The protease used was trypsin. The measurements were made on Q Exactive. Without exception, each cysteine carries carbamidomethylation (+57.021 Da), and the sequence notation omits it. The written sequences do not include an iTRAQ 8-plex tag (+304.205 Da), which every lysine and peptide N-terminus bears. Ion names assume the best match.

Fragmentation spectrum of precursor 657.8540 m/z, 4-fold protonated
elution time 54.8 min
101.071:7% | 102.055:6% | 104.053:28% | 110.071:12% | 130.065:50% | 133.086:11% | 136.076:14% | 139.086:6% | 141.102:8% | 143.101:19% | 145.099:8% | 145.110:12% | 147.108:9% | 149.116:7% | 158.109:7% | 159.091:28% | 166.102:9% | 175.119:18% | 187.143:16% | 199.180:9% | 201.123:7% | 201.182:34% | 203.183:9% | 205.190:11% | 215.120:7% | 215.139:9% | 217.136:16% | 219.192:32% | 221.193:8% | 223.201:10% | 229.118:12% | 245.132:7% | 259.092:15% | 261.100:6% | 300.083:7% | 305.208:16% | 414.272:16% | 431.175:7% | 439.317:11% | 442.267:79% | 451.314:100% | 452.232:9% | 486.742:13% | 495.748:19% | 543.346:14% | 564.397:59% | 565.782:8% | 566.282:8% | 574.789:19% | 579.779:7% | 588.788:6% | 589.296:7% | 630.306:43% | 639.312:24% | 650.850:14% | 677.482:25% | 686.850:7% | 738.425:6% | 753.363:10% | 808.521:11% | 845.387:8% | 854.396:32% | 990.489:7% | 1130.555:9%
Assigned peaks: 451.314 (y1 +K) | 564.397 (y2 +I) | 677.482 (y3 +L) | 808.521 (y4 +M) | 442.267 (b1 +H) | 452.232 (b5++) | 990.489 (b6 +S) | 495.748 (b6++) | 588.788 (b7++ +W) | 639.312 (b8++ +T) | 753.363 (b10++ +ID) | 854.396 (b12++ +SD) | 486.742 (b6-H2O++) | 579.779 (b7-H2O++) | 630.306 (b8-H2O++) | 686.850 (b9-H2O++) | 845.387 (b12-H2O++) | 414.272 (a1) | 187.143 (int TI-CO) | 201.123 (int ID-CO) | 215.139 (int TI) | 217.136 (int IM-CO) | 229.118 (int ID) | 245.132 (int IM) | 431.175 (int IDSD) | 104.053 (Imm-M) | 110.071 (Imm-H) | 136.076 (Imm-Y) | 159.091 (Imm-W) | 305.208 (whole tag)
Proposed sequence: HPSYNSWTIDSDIMLIK, 99%
Mods: only the fixed ones
Theoretical neutral mass: 2627.3879 Da
Precursor mass error: -0.4 ppm
Intensity explained: 60%
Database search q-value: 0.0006
Order not fixed by the main ion series: P2-N5, I9-D10, S11-D12